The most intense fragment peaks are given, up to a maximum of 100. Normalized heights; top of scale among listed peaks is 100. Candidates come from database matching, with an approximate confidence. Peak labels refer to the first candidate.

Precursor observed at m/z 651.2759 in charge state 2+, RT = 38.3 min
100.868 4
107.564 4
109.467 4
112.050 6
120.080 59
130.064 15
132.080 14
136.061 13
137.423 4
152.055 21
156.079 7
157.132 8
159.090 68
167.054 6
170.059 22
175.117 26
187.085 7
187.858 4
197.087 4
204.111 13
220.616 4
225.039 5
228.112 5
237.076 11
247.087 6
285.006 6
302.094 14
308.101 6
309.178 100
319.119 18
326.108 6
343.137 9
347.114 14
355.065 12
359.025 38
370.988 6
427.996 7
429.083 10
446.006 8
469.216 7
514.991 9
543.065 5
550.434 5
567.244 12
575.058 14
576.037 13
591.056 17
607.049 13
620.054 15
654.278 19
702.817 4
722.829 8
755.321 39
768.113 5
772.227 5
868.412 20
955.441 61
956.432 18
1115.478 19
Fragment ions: y1 at 175.117 | y4 at 567.244 | y5 at 654.278 | y6 at 755.321 | y7 at 868.412 | y8 at 955.441 | y9 at 1115.478 | b2 at 347.114 | y8-H2O++ at 469.216 | a2 at 319.119 | imm W at 159.090
Possible identities:
- WC[+57.0215]SLTSNYDR - 99%
Calculated mass: 1300.5506 Da; Precursor mass error: -10.3 ppm; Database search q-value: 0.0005; Protein match: Seminal plasma protein BSP-30 kDa (P81019); Protein positions: 167-176; Species: Bos taurus; Order not shown by the fragments: N7-D9

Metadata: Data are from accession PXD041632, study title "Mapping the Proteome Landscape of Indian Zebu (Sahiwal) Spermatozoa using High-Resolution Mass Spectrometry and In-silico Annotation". Material from Bos taurus was analysed. The sample: strain: Sahiwal; material: spermatozoa. For digestion, trypsin was used. Run on maXis.